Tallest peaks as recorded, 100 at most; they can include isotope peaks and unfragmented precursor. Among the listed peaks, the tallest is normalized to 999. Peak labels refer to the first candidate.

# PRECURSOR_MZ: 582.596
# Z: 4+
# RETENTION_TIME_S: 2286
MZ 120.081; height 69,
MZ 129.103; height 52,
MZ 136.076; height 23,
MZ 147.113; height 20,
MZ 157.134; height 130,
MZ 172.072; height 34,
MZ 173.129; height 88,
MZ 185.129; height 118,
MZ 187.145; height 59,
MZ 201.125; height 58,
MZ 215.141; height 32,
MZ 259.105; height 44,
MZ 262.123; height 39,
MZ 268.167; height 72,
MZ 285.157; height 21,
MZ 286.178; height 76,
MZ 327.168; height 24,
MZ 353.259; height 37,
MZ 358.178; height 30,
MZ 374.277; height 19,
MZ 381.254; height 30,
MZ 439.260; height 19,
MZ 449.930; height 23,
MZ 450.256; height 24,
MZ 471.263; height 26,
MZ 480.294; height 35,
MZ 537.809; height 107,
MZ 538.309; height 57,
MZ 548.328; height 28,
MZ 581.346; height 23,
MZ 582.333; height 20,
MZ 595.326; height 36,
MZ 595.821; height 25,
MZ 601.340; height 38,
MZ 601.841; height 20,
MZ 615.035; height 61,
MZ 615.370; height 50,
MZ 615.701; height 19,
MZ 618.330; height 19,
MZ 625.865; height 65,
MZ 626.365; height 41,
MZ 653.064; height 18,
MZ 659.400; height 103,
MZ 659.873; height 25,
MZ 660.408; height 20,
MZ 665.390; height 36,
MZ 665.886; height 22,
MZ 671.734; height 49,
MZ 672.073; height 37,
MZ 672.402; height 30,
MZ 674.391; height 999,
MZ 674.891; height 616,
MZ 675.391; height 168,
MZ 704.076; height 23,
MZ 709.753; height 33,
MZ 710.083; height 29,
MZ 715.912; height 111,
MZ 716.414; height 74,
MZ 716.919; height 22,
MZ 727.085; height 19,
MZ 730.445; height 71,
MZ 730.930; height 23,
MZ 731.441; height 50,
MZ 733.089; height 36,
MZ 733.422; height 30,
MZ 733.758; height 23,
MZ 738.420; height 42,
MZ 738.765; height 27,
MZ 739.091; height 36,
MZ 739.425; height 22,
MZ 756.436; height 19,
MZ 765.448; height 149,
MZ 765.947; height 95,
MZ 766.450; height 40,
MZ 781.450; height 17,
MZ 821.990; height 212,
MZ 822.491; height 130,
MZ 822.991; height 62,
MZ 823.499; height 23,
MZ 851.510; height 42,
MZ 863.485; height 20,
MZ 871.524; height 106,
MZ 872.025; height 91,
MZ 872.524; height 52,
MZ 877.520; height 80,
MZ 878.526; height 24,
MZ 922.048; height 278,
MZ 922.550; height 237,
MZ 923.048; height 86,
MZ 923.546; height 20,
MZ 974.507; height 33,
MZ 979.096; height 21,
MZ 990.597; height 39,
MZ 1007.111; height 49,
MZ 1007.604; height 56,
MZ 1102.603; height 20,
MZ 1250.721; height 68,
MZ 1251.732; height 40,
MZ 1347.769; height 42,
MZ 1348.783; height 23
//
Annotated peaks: 120.08 -> imm. F | 173.13 -> a2 | 201.13 -> b2 | 259.11 -> int. SNG | 285.16 -> int. NGL | 480.29 -> y8++ | 537.81 -> y9++ | 538.31 -> y9++ M+1 | 548.33 -> y14+++ | 595.33 -> y10++ | 615.04 -> y16+++ | 615.37 -> y16+++ M+1 | 615.70 -> y16+++ M+2 | 671.73 -> y18+++ | 672.07 -> y18+++ M+1 | 672.40 -> y18+++ M+2 | 709.75 -> y19+++ | 710.08 -> y19+++ M+1 | 715.91 -> y12++ | 716.41 -> y12++ M+1 | 716.92 -> y12++ M+2 | 738.77 -> y20+++ | 756.44 -> y13-H2O++ | 765.45 -> y13++ | 765.95 -> y13++ M+1 | 766.45 -> y13++ M+2 | 781.45 -> b8-NH3 | 821.99 -> y14++ | 822.49 -> y14++ M+1 | 822.99 -> y14++ M+2 | 823.50 -> y14++ M+3 | 871.52 -> y15++ | 872.03 -> y15++ M+1 | 872.52 -> y15++ M+2 | 922.05 -> y16++ | 922.55 -> y16++ M+1 | 923.05 -> y16++ M+2 | 923.55 -> y16++ M+3 | 1007.11 -> y18++ | 1007.60 -> y18++ M+1
Best candidate: LSNGLTVLVLKDDRFPLASLR
P(correct): 0.99
Molecular formula: C105H179N29O30
Calculated monoisotopic mass: 2326.3373 Da
Matched intensity: 41%
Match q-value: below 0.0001
From protein: Peptidase, M16 family (DVU_1430, Q72C54)
Measured neutral mass: 2326.355 Da
Order taken from the database: G4-L5, L10-K11, R14-R21
Likely interfering peptide: LATLPPYLFAGIDKVK/3 at m/z 582.68, with 147.11 -> y1 | 185.13 -> b2 | 286.18 -> b3 | 374.28 -> y3 | 730.45 -> y7 | 877.52 -> y8 | 990.60 -> y9 | 1250.72 -> y11 | 1347.77 -> y12

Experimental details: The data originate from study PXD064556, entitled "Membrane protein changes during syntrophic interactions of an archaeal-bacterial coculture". Species in the dataset: Nitratidesulfovibrio vulgaris str. Hildenborough and Methanococcus maripaludis S2. Sample details: material: whole cells; medium: CCMA medium, anaerobic, 37 °C; time: stationary phase. The sample was digested using trypsin. Which instrument and fragmentation? Orbitrap Exploris 480 and HCD.